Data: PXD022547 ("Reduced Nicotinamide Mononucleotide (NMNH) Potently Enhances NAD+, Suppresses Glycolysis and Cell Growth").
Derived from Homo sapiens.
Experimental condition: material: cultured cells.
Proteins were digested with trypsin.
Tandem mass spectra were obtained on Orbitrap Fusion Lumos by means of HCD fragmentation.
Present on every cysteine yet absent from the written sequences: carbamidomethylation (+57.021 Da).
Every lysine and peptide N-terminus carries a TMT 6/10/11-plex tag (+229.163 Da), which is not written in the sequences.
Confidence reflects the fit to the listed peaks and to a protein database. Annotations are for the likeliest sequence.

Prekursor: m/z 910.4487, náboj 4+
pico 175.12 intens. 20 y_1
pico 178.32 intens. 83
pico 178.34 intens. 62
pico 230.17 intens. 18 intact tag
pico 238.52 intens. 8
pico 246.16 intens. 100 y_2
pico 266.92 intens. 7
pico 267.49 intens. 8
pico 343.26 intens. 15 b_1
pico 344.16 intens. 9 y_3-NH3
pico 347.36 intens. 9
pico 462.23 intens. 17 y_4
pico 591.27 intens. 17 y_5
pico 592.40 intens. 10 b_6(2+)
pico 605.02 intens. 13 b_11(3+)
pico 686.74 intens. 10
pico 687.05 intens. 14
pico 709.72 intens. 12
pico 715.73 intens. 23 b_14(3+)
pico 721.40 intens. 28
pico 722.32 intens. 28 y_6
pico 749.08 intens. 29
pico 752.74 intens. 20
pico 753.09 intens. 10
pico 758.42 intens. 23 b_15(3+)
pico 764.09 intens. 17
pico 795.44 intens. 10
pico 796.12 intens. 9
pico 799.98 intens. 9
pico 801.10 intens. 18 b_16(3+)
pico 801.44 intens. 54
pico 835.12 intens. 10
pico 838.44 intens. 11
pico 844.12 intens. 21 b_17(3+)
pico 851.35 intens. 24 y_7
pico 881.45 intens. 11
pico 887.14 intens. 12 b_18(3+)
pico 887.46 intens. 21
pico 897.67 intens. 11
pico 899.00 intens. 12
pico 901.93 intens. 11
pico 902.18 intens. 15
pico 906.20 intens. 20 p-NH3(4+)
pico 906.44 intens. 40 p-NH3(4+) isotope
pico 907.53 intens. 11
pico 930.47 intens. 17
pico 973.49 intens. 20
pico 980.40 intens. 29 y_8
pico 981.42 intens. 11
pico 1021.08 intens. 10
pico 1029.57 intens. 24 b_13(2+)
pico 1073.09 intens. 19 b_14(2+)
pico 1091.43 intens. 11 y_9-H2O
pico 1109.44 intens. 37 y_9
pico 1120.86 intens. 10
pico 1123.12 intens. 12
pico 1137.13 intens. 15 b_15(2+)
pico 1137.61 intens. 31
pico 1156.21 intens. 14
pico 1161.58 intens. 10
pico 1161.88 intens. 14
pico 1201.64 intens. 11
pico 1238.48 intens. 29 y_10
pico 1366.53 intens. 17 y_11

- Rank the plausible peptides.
  ILQLKESRQEEMNSQQEEEEMETDAR, 99%